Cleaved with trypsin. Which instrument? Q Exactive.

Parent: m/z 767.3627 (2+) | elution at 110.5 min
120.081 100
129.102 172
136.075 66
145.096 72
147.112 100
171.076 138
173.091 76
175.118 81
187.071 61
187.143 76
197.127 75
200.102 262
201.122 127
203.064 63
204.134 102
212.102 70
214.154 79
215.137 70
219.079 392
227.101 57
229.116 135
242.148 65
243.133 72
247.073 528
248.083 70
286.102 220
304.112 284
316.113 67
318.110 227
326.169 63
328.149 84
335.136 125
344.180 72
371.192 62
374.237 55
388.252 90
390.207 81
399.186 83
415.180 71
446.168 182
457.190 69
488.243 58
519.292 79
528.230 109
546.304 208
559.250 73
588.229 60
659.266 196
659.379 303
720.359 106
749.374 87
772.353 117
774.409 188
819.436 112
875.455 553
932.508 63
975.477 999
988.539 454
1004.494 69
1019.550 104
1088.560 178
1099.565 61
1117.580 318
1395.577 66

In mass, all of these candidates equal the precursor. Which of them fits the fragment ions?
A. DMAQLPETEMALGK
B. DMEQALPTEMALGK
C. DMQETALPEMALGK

Answer: A
Counting the matched b and y ions gives 12 for A, 6 for B and 5 for C.

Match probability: 90%
Fragment ions: 129.102 [y1-H2O]; 147.112 [y1]; 204.134 [y2]; 219.079 [a2]; 242.148 [internal ALG]; 247.073 [b2]; 318.110 [b3]; 328.149 [internal PET]; 388.252 [y4]; 446.168 [b4]; 457.190 [internal PETE]; 488.243 [y9++]; 519.292 [y5]; 559.250 [b5]; 588.229 [internal PETEM]; 659.266 [internal PETEMA]; 749.374 [y7]; 975.477 [y9]; 1088.560 [y10]